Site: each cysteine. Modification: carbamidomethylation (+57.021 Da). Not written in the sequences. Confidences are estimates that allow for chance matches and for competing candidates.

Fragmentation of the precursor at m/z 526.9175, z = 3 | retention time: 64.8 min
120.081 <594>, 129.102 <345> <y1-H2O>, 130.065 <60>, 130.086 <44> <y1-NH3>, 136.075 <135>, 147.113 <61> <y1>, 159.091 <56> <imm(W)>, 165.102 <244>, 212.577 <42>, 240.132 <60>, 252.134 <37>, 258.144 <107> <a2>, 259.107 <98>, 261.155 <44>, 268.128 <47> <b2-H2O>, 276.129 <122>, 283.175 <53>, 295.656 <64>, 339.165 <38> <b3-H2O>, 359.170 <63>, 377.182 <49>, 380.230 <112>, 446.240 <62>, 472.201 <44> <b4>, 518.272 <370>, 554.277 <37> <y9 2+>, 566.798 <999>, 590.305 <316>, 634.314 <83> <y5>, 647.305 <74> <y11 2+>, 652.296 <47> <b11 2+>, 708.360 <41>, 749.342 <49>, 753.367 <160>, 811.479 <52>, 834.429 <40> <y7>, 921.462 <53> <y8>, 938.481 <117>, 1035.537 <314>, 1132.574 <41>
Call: (fo)-EKADWSSLSRDEK
Estimated probability: 30%
Runners-up: EK(fo)ADWSSLSRDEK 5%

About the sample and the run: The specimen is from Mus musculus. Sample conditions: genotype: wild type; material: heart; extract: integral membrane fraction (carbonate-extracted); time: adult. The protein sample was treated with trypsin for digestion.